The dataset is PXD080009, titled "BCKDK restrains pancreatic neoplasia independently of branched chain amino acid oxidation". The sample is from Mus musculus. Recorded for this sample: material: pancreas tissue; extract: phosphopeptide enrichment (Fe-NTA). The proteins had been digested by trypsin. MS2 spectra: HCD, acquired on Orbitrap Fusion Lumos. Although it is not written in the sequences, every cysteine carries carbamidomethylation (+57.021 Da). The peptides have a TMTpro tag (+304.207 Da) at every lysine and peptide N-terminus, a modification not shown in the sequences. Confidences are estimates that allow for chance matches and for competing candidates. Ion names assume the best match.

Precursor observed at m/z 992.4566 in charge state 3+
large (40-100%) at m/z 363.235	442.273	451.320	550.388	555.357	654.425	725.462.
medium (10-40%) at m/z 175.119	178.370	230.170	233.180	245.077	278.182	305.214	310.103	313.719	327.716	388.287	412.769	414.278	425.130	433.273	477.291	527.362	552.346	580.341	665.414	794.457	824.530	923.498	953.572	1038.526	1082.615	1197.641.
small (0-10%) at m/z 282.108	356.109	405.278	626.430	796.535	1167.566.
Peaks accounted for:
mz,ion
451.320,y1
550.388,y2
665.414,y3
794.457,y4
923.498,y5
1038.526,y6
1167.566,y7
442.273,b1
555.357,b2
278.182,b2(2+)
654.425,b3
327.716,b3(2+)
725.462,b4
363.235,b4(2+)
824.530,b5
412.769,b5(2+)
953.572,b6
477.291,b6(2+)
1082.615,b7
1197.641,b8
414.278,a1
527.362,a2
626.430,a3
796.535,a5
245.077,ED internal
305.214,tag ion
Top candidate: HLVAVEEDAES[Phospho]EDEDEEDVK
Certainty: 99%
PTMs: phosphorylation on S11
Formula: C109[13C]14H194N25[15N]4O53P
Calculated mass: 2974.3465 Da
Precursor mass error: +0.5 ppm
Share of listed intensity explained: 81%
Cleavages seen: 15 of 19
Protein match: Nucleophosmin (Npm1, Q61937)
Location: 115-134
Protein's organism: Mus musculus
Neutral mass: 2974.348 Da